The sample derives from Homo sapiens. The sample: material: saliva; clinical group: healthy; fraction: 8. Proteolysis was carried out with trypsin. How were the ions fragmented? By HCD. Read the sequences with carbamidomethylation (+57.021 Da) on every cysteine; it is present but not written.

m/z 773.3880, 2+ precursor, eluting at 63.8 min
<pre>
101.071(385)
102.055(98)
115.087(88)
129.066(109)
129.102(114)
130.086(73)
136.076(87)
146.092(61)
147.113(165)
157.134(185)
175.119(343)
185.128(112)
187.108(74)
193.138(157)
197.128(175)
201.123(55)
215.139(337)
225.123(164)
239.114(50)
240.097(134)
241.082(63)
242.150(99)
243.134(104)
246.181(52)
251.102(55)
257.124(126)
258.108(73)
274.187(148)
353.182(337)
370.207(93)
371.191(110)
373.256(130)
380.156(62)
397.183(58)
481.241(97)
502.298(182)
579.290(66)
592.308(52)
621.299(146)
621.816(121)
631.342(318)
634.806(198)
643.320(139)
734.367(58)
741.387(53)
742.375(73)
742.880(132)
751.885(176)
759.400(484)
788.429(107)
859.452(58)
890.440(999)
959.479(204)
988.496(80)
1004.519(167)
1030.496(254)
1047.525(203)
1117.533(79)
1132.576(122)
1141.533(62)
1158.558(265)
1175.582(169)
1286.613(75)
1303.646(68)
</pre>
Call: ELQQR(cit)MQEEVVR
Confidence: 99%
Calculated mass: 1544.7617 Da | Precursor neutral mass: 1544.761 Da | Residues the ladder does not order: E1-L2
Assigned peaks:
- Imm-Q, 101.071
- a(1), 102.055
- y(1), 175.119
- a(2), 215.139
- b(2)-18, 225.123
- int QE-18, 240.097
- int LQ, 242.150
- b(2), 243.134
- int QQ, 257.124
- int QE, 258.108
- y(2), 274.187
- b(3)-18, 353.182
- int LQQ, 370.207
- b(3), 371.191
- y(3), 373.256
- b(4)-18, 481.241
- y(4), 502.298
- y(9)-18(2+), 579.290
- y(5), 631.342
- y(10)-18(2+), 643.320
- y(6)-18, 741.387
- y(6)-17, 742.375
- y(6), 759.400
- y(7), 890.440
- y(8)-17, 1030.496
- y(8), 1047.525
- y(9)-17, 1158.558
- y(9), 1175.582
- y(10)-17, 1286.613
- y(10), 1303.646